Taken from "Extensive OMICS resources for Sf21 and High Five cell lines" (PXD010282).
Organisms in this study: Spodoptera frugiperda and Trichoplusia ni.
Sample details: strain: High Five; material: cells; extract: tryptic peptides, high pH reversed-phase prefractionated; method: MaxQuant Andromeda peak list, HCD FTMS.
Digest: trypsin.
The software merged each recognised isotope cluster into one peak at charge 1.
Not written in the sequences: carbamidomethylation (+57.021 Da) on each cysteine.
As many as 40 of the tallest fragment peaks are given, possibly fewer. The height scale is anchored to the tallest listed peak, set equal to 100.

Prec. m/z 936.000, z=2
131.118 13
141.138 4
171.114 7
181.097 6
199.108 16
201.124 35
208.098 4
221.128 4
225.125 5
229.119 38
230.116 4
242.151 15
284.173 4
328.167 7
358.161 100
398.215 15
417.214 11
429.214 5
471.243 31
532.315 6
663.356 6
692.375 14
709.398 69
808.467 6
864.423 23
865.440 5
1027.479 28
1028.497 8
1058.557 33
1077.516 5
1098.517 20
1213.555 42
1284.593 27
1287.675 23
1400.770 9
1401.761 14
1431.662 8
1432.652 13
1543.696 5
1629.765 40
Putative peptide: DIEIITQSYVPTINHK - high
Modified residues: none
Calculated mass: 1869.9836 Da
Cleavages seen: 9 of 15
Protein match: Flocculation protein FLO11 (LOC113504399, A0A7E5WQ43)
Position in protein: 884-899
Species: Trichoplusia ni
Stretches of unproven order: D1-I2, T6-Q7, S8-Y9, P11-I13, H15-K16
Annotated peaks: internal PT-28 = 171.114 | internal PT-18 = 181.097 | internal PT = 199.108 | a_2 = 201.124 | b_2 = 229.119 | y_2 = 284.173 | b_3 = 358.161 | y_3 = 398.215 | b_4 = 471.243 | y_6-17 = 692.375 | y_6 = 709.398 | y_7 = 808.467 | y_9 = 1058.557 | y_11 = 1287.675 | y_12 = 1400.770